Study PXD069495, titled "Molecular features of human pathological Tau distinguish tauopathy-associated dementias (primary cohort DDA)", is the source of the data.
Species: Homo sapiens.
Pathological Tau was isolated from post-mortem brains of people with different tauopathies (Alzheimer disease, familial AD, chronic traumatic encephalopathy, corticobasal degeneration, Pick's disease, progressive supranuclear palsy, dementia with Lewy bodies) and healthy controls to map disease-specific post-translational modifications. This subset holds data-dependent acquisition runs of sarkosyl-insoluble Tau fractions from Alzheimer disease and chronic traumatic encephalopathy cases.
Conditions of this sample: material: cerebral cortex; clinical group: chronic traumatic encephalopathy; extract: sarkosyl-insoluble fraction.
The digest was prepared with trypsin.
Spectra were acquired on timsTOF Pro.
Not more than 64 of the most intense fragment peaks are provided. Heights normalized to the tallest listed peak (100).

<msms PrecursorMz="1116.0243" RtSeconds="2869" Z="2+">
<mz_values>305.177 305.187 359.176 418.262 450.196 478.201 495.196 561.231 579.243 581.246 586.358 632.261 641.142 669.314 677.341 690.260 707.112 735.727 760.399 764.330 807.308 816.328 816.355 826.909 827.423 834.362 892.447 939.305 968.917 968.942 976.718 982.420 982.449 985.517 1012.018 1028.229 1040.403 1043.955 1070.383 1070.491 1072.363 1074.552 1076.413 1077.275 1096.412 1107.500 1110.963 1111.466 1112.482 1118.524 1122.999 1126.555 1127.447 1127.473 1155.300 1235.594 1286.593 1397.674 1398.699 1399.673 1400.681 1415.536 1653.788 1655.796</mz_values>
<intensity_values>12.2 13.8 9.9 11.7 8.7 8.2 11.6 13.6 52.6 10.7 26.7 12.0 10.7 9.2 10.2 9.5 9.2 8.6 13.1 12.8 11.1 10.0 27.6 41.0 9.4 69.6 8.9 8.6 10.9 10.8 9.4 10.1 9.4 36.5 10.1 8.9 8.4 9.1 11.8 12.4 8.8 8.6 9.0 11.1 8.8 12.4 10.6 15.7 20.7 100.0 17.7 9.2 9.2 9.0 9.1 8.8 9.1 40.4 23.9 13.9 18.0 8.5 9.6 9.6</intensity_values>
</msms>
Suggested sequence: SSFGAEPSAPGGGGSPGAC(+71.04)PALGTK
Probability correct: 0.90
Other possibilities: n/a
Mods: propionamide on C19
Elemental formula: C94H147N27O34S
Monoisotopic mass: 2230.0324 Da
Explained intensity: 36%
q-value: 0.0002
Source protein: Reticulon-3 (RTN3, O95197)
Position in protein: 16-40
Measured neutral mass: 2230.034 Da
Specificity: one end was not made by the enzyme
Identified fragments: 305.18 y3; 418.26 y4; 586.36 y6; 760.40 y7; 985.52 y10; 1397.67 y16; 826.91 y19(2+); 450.20 b5; 579.24 b6; 834.36 b9; 561.23 b6-18; 816.36 b9-18; 1107.50 parent-17(2+)